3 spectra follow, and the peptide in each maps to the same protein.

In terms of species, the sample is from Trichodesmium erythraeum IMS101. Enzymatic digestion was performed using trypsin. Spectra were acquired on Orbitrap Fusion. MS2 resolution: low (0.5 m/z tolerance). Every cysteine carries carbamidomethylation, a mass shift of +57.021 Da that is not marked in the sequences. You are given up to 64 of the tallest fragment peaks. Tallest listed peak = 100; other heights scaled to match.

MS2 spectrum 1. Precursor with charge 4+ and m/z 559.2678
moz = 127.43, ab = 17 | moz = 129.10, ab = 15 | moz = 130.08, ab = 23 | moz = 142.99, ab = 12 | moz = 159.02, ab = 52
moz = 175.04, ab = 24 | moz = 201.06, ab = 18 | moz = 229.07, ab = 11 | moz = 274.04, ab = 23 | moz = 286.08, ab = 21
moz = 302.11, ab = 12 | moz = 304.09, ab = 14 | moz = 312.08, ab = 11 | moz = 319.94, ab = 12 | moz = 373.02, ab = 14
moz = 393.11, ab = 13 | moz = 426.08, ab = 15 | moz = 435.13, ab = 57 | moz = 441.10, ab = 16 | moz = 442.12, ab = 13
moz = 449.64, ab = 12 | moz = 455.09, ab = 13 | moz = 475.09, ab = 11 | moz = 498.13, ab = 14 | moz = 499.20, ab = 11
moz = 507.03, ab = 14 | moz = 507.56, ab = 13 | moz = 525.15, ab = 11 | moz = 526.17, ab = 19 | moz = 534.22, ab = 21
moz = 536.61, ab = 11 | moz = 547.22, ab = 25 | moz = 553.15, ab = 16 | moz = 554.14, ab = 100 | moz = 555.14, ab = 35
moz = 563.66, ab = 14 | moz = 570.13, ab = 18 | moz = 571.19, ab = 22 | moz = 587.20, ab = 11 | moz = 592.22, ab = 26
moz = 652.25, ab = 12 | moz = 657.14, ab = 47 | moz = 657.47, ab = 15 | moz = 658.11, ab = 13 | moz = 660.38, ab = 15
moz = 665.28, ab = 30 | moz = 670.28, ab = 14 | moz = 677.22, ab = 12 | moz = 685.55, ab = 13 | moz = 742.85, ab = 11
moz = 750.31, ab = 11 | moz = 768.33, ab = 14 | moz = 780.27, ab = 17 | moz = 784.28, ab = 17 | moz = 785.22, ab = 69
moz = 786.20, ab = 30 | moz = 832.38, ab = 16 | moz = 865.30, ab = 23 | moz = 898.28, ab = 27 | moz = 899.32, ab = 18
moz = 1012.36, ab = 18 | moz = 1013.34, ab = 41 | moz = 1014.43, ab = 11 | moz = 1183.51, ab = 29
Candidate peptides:
1. KFDYPVDWGLDLQSEHER, probability 0.99
What each peak is: 159.02: immonium W, 175.04: y_1, 286.08: y_2-H2O, 304.09: y_2, 393.11: y_6^2+, 441.10: y_3, 449.64: y_7^2+, 526.17: b_8^2+ or a_4, 553.15: y_4-NH3, 554.14: b_4, 555.14: b_4 isotope, 563.66: y_9^2+, 570.13: y_4, 592.22: y_10^2+, 657.14: y_5, 685.55: y_11^2+, 742.85: y_12^2+, 750.31: b_6, 780.27: b_13-H2O^2+, 785.22: y_6, 786.20: y_6 isotope, 865.30: b_7, 898.28: y_7, 899.32: y_7 isotope, 1013.34: y_8, 1014.43: y_8 isotope, 1183.51: y_10

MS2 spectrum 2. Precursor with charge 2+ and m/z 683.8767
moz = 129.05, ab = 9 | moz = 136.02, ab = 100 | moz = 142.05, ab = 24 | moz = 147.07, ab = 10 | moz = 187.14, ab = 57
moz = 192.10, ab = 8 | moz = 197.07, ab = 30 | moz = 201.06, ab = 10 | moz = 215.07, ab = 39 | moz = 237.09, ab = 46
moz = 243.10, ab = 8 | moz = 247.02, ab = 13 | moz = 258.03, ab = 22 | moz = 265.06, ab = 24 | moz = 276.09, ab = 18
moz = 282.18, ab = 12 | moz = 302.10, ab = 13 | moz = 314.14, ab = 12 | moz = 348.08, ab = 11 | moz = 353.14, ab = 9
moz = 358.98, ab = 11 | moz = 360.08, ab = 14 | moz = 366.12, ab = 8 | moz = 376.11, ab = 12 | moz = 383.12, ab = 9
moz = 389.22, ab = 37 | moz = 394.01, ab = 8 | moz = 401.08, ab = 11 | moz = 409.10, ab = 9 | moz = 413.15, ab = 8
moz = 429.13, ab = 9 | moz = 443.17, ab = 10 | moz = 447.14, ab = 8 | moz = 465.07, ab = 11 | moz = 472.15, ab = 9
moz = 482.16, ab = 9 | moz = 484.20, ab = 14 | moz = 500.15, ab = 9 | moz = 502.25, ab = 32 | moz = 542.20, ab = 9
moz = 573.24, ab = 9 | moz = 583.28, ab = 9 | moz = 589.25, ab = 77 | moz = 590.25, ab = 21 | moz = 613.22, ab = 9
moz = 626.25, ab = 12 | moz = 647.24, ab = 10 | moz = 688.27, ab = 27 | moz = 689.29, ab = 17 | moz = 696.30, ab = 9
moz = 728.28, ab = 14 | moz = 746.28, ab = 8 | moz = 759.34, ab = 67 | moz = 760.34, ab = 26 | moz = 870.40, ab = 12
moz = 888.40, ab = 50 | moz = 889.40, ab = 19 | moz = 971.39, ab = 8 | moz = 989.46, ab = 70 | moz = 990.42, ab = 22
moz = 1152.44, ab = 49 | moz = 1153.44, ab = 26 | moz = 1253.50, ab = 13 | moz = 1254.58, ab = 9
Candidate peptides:
1. ITYTEAVSLLEK, probability 0.99
What each peak is: 129.05: y_1-H2O, 136.02: immonium Y, 147.07: y_1, 187.14: a_2, 197.07: b_2-H2O, 215.07: b_2, 258.03: y_2-H2O, 276.09: y_2, 360.08: b_3-H2O, 389.22: y_3, 484.20: y_4-H2O, 502.25: y_4, 589.25: y_5, 688.27: y_6, 759.34: y_7, 870.40: y_8-H2O, 888.40: y_8, 889.40: y_8 isotope, 971.39: y_9-H2O, 989.46: y_9, 990.42: y_9 isotope, 1152.44: y_10, 1153.44: y_10 isotope, 1253.50: y_11, 1254.58: y_11 isotope

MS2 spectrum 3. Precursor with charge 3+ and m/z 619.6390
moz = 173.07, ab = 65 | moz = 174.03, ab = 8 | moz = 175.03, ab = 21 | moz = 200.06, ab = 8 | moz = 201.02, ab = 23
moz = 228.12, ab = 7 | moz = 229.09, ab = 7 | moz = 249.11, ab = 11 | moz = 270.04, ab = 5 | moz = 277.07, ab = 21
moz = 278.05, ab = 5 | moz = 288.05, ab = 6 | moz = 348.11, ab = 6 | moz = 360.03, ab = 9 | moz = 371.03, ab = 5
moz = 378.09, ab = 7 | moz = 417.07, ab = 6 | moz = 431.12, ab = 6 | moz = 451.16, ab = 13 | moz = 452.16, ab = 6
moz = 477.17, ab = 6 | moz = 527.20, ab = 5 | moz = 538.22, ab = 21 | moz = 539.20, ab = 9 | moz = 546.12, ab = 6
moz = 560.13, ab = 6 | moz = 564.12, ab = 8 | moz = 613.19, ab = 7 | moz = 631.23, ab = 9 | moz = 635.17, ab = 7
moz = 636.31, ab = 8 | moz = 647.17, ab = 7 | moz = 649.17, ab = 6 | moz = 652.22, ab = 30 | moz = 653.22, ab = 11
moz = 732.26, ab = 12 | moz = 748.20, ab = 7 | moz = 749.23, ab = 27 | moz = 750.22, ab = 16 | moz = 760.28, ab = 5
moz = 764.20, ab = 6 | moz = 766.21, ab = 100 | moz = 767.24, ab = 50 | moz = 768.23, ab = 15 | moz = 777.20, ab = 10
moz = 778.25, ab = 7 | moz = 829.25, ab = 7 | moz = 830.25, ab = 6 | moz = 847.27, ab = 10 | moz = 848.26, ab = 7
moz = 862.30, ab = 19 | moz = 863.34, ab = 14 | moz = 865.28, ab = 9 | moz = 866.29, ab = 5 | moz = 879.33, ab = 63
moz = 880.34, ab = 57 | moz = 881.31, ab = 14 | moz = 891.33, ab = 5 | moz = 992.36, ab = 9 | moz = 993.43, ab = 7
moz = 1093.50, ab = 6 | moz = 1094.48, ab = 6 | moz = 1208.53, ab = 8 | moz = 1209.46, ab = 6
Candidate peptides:
1. TVFETADTIINNSFER, probability 0.99
What each peak is: 173.07: a_2, 175.03: y_1, 201.02: b_2, 348.11: b_3, 451.16: y_3, 477.17: b_4, 538.22: y_4, 539.20: y_4 isotope, 546.12: b_10^2+, 560.13: b_5-H2O, 631.23: b_6-H2O or y_11-H2O^2+, 635.17: y_5-NH3, 649.17: b_6, 652.22: y_5, 653.22: y_5 isotope, 748.20: y_6-H2O, 749.23: y_6-NH3, 750.22: y_6-NH3 isotope, 764.20: b_7, 766.21: y_6, 767.24: y_6 isotope, 777.20: b_14^2+, 847.27: b_8-H2O, 848.26: b_8-H2O isotope, 862.30: y_7-NH3, 863.34: y_7-NH3 isotope, 865.28: b_8, 866.29: b_8 isotope, 879.33: y_7, 992.36: y_8, 993.43: y_8 isotope, 1093.50: y_9, 1208.53: y_10, 1209.46: y_10 isotope

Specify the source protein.
Asparagine--tRNA ligase (asnS, Q112U9).

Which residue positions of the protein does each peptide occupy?
TVFETADTIINNSFER (292-307), ITYTEAVSLLEK (308-319), KFDYPVDWGLDLQSEHER (323-340).

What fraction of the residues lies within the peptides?
The peptides include 46 of the 463 residues of the protein (10%).